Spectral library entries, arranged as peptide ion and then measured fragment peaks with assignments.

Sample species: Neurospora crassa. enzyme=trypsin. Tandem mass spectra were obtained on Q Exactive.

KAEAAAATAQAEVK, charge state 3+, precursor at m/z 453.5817
101.071;140 (imm(Q))
102.055;205 (imm(E))
107.049;75
110.072;897
112.087;72
115.087;122
119.049;41
120.081;135
129.102;1000 (y1-H2O+)
130.086;222 (y1-NH3+)
136.076;594
143.118;149
145.097;120
147.044;69
147.113;323 (y1+)
155.081;72
155.118;125
157.097;131
157.109;50
158.093;137
159.077;54
171.113;46
173.092;137
175.119;501
183.078;45
183.112;45 (b2-NH3+)
195.089;122
200.103;48
200.140;67 (b2+)
201.087;128
217.082;68
239.114;43
240.134;44
244.165;123
246.182;157 (y2+)
249.087;144
250.119;139
304.167;59
311.134;53
326.150;41
343.162;46 (AEAA internal)
345.224;182
356.689;53
357.218;45 (y3-H2O+)
400.218;54 (b4+)
402.247;63
409.218;138 (y8++)
446.271;363
471.259;182 (b5+)
489.280;56
524.286;44 (b6-H2O+)
531.285;65
542.291;209 (b6+)
557.296;185 (y5-NH3+)
574.319;52 (y5+)
575.314;334
613.327;124 (b7+)
632.339;63
645.354;153 (y6+)
690.325;43
696.359;44 (b8-H2O+)
727.332;48
799.413;49
926.458;54
Probability correct: 0.99

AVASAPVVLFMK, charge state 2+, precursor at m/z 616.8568
104.053;49 (imm(M))
110.071;76
120.081;148 (imm(F))
129.102;114 (y1-H2O+)
130.086;56 (y1-NH3+)
136.076;52
141.066;49 (AS-H2O internal)
143.118;1000 (a2+)
147.113;116 (y1+)
159.076;67 (AS internal)
169.097;57 (AP internal)
169.133;180 (PV-CO internal)
171.113;614 (b2+)
173.092;74
173.129;99
175.119;110
183.149;96
185.165;43 (VL-CO internal)
187.144;45
197.128;289 (PV internal)
199.180;360
201.123;137
212.103;164 (ASA-H2O internal)
213.160;47 (VL internal)
227.175;164
230.113;63 (ASA internal)
242.149;102 (b3+)
261.159;44 (LF internal)
268.165;77 (APV internal)
278.153;99 (y2+)
279.134;161
283.139;60
296.197;336 (PVV internal)
301.150;49
311.171;155 (b4-H2O+)
316.150;49
326.171;136
337.186;72
360.228;55 (VLF internal)
381.287;52
409.280;191 (PVVL internal)
417.251;81 (y7++)
425.221;164 (y3+)
436.257;80
502.334;43
538.305;167 (y4+)
549.337;50
556.350;88 (PVVLF internal)
592.319;52
610.328;176
637.375;163 (y5+)
726.430;46
796.394;67
817.475;44
829.468;58
833.493;244 (y7+)
857.469;60
904.535;42 (y8+)
928.543;125
945.528;46
982.453;56
991.556;50 (y9+)
1062.599;85 (y10+)
1192.589;42
Probability correct: 0.99